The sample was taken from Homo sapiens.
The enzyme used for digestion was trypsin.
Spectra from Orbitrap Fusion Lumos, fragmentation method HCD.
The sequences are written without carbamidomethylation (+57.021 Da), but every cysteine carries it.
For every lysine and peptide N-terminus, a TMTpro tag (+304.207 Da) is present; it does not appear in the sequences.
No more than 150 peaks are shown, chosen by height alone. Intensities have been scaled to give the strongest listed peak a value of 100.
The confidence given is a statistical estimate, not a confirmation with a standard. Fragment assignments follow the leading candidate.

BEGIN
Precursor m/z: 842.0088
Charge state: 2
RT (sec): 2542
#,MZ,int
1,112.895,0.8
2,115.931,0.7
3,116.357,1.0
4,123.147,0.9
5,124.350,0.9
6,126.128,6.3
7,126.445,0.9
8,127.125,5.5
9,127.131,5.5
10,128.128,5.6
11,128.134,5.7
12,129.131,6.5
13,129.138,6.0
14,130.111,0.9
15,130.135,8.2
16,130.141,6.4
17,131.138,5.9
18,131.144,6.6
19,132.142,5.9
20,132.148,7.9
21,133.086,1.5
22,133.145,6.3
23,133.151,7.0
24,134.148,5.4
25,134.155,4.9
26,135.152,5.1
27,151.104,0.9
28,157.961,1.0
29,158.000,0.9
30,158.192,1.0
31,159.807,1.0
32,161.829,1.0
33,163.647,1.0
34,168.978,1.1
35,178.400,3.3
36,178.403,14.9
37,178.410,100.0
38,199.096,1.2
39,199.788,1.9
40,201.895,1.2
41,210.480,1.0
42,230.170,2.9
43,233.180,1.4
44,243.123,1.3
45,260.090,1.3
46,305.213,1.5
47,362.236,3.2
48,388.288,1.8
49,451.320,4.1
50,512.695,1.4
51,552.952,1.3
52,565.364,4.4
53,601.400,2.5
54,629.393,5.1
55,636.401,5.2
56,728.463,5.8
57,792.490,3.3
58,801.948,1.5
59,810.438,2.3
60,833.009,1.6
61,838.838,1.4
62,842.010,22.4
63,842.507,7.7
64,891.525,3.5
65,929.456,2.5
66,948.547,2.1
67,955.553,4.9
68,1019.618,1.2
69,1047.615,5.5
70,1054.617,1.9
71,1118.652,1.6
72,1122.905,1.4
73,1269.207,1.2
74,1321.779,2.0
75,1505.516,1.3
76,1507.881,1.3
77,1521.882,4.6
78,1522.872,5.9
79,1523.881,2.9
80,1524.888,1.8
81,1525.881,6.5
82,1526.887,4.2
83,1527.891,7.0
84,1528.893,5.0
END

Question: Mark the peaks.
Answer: y1 at 451.320; y2 at 565.364; y3 at 636.401; y5 at 792.490; y6 at 955.553; y7 at 1054.617; y10 at 1321.779; b1 at 362.236; b4 at 629.393; b5 at 728.463; b6 at 891.525; b7 at 948.547; b8 at 1047.615; b9 at 1118.652; a4 at 601.400; a8 at 1019.618; precursor-H2O 2+ at 833.009; precursor 2+ at 842.010; intact tag at 305.213; reporter ion at 126.128; reporter ion at 127.125; reporter ion at 127.131; reporter ion at 128.128; reporter ion at 128.134; reporter ion at 129.131; reporter ion at 129.138; reporter ion at 130.135; reporter ion at 130.141; reporter ion at 131.138; reporter ion at 131.144; reporter ion at 132.142; reporter ion at 132.148; reporter ion at 133.145; reporter ion at 133.151; reporter ion at 134.148; reporter ion at 134.155; reporter ion at 135.152; precursor 2+ isotope at 842.507

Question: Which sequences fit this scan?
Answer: GPGLVYGVANK (confidence 99%)

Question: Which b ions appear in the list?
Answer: b1, b4, b5, b6, b7, b8 and b9.

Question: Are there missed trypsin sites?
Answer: None.

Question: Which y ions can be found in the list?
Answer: y1, y2, y3, y5, y6, y7 and y10.